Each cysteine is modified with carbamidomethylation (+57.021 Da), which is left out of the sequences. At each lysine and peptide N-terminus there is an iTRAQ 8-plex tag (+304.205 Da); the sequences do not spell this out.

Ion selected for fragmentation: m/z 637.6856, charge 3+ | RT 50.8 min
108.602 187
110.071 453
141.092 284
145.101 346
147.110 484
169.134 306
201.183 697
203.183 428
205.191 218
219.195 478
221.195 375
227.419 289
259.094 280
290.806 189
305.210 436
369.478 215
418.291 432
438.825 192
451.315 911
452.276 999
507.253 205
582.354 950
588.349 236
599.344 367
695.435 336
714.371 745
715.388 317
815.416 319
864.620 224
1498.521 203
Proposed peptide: FFDTNTSVLMK (confidence 99%)
Molecular formula: C73[13C]14H139N19[15N]2O24S; Monoisotopic mass: 1910.0433 Da; Error: -4.4 ppm; Intensity explained: 42%; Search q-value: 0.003; Organism: Capra hircus; Precursor neutral mass: 1910.035 Da; Order not shown by the fragments: N5-V8
Peak assignments: 452.276: b1, 582.354: y2, 451.315: y1, 714.371: b3, 305.210: intact tag, 599.344: b2, 695.435: y3, 815.416: b4

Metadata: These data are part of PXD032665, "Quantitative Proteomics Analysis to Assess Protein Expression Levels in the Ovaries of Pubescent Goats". Sample organism: Capra hircus. The peptides result from digestion with trypsin. Instrument = Q Exactive HF.